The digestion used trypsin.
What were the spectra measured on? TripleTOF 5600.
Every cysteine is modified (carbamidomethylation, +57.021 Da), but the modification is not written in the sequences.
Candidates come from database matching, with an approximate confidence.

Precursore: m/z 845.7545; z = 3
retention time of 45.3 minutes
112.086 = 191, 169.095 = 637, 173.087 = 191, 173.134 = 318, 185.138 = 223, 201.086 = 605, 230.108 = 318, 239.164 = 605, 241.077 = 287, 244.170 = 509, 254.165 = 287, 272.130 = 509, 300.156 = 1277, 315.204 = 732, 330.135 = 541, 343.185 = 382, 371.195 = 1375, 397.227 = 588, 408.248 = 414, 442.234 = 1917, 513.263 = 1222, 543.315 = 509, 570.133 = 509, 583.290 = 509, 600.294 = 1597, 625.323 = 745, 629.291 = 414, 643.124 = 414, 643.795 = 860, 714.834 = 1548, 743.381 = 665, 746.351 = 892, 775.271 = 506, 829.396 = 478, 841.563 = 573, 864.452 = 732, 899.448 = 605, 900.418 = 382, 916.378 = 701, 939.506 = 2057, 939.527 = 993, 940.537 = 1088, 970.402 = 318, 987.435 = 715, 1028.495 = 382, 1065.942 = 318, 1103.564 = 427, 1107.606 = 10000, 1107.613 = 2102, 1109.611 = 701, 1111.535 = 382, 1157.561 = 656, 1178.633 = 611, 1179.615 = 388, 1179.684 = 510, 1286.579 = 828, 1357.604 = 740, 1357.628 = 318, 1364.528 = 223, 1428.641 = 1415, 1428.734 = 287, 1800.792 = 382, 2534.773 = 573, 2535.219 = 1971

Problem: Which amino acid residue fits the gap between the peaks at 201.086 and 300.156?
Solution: Subtraction gives 99.070, which matches the residue mass of valine (V) (99.068).

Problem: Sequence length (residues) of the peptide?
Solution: A total of 26 residues.

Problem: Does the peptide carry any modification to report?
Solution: No modification to report.

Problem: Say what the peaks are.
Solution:
* 201.086 = b2
* 244.170 = y2
* 300.156 = b3
* 315.204 = y3
* 371.195 = b4
* 442.234 = b5
* 513.263 = b6
* 543.315 = y5
* 600.294 = b7
* 625.323 = int(PVAEVE)
* 743.381 = y7
* 899.448 = b10
* 939.506 = y9
* 1028.495 = b11
* 1107.606 = y11
* 1178.633 = y12
* 1286.579 = b13
* 1357.604 = b14
* 1428.641 = b15

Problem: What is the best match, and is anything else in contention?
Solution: AEVAAASAEVEEEAAPAPVAEVEAPK
Confidence: secure, 99%